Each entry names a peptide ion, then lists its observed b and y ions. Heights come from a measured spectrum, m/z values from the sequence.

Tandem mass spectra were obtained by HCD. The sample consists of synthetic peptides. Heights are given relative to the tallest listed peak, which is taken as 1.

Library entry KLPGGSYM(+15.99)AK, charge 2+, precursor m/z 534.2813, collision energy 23
242.186;0.450 b2
413.692;1.000 y8²⁺
470.234;0.190 y9²⁺
729.324;0.040 y7
826.376;0.870 y8
939.460;0.080 y9

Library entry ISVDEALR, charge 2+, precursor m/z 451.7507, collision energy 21
175.119;0.040 y1
201.123;0.720 b2
288.203;0.030 y2
300.192;0.020 b3
351.693;0.170 y6²⁺
359.240;0.080 y3
395.209;0.050 y7²⁺
415.219;0.050 b4
488.283;0.160 y4
603.310;0.610 y5
702.378;1.000 y6
789.410;0.900 y7

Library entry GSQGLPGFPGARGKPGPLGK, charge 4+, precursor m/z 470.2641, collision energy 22
145.061;0.010 b2
330.141;0.020 b4
378.896;0.030 y12³⁺
443.225;0.050 b5
479.277;1.000 y15³⁺
516.972;0.030 y16³⁺
567.841;0.070 y12²⁺
568.345;0.040 y6
641.375;0.010 y13²⁺
669.886;0.040 y14²⁺
718.412;0.090 y15²⁺

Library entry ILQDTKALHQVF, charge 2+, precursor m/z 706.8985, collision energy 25
166.086;0.140 y1
227.175;0.200 b2
265.155;0.060 y2
355.234;0.100 b3
393.213;0.060 y3
470.261;0.080 b4
510.795;0.050 b9²⁺
530.272;0.150 y4
574.825;0.930 b10²⁺
593.814;0.340 y10²⁺
624.359;1.000 b11²⁺
643.356;0.160 y5
650.356;0.180 y11²⁺
699.404;0.060 b6
714.393;0.060 y6
770.441;0.060 b7
842.488;0.070 y7
883.525;0.090 b8
943.536;0.090 y8
1020.584;0.200 b9
1058.563;0.150 y9
1186.621;0.130 y10

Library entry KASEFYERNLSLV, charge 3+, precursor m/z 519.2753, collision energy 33
118.086;1.000 y1
200.139;0.110 b2
231.170;0.260 y2
287.171;0.030 b3
416.214;0.090 b4
506.248;0.050 b8²⁺
563.282;0.440 b5
619.812;0.320 b10²⁺
663.328;0.630 b11²⁺
701.430;0.010 y6
719.870;0.120 b12²⁺
726.346;0.020 b6
830.473;0.020 y7
1011.489;0.020 b8

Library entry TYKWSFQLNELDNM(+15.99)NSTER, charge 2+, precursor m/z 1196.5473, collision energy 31
175.119;0.333 y1
265.118;0.182 b2
304.162;0.121 y2
393.213;0.515 b3
405.209;0.121 y3
492.241;0.182 y4
579.293;1.000 b4
606.284;0.242 y5
666.325;0.394 b5
753.320;0.061 y6
813.393;0.333 b6
867.362;0.849 y7
941.452;0.212 b7
982.389;0.333 y8
1054.536;0.212 b8
1064.492;0.394 y17²⁺
1095.474;0.333 y9
1224.516;0.242 y10
1338.559;0.424 y11
1451.643;0.303 y12
1525.732;0.121 b12
1579.702;0.091 y13

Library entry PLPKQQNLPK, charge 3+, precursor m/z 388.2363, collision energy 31
147.113;0.400 y1
211.144;0.310 b2
244.166;0.750 y2
357.250;0.040 y3
364.208;0.020 y6²⁺
403.730;0.030 b7²⁺
428.256;0.270 y7²⁺
471.293;0.070 y4
476.782;1.000 y8²⁺
533.324;0.100 y9²⁺
599.351;0.100 y5
727.410;0.300 y6
806.452;0.030 b7
855.505;0.190 y7

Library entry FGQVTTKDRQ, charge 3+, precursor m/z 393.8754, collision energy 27
205.097;0.060 b2
273.653;0.010 y4²⁺
303.178;0.050 y2
324.177;0.040 y5²⁺
333.156;0.030 b3
374.701;0.120 y6²⁺
418.204;0.070 y3
424.235;0.150 y7²⁺
488.265;0.080 y8²⁺
516.775;1.000 y9²⁺
517.275;0.430 b9²⁺
546.299;0.080 y4
647.347;0.130 y5
748.395;0.240 y6
847.463;0.110 y7

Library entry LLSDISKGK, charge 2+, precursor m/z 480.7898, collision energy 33
147.113;0.220 y1
204.134;0.080 y2
227.175;0.200 b2
332.229;0.100 y3
367.706;0.030 y7²⁺
419.261;0.190 y4
424.248;0.080 y8²⁺
429.234;0.040 b4
532.345;0.160 y5
647.372;0.120 y6
734.404;1.000 y7
847.488;0.200 y8

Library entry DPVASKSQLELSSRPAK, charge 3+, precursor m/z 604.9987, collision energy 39
147.113;0.160 y1
213.087;0.730 b2
218.150;0.040 y2
312.155;0.440 b3
315.203;0.270 y3
323.188;0.030 y6²⁺
379.730;0.060 y7²⁺
383.193;0.190 b4
444.251;0.120 y8²⁺
470.225;0.050 b5
471.304;0.050 y4
500.793;0.020 y9²⁺
528.272;0.020 b10²⁺
558.336;0.290 y5
564.822;0.010 y10²⁺
598.320;0.040 b6
608.338;0.090 y11²⁺
628.330;0.090 b12²⁺
645.368;1.000 y6
672.386;0.140 y12²⁺
685.352;0.020 b7
715.902;0.090 y13²⁺
751.420;0.240 y14²⁺
758.452;0.890 y7
800.954;0.100 y15²⁺
813.410;0.070 b8
887.495;0.760 y8
926.494;0.030 b9
1000.579;0.450 y9
1055.537;0.020 b10
1128.637;0.190 y10
1215.669;0.490 y11
1343.764;0.020 y12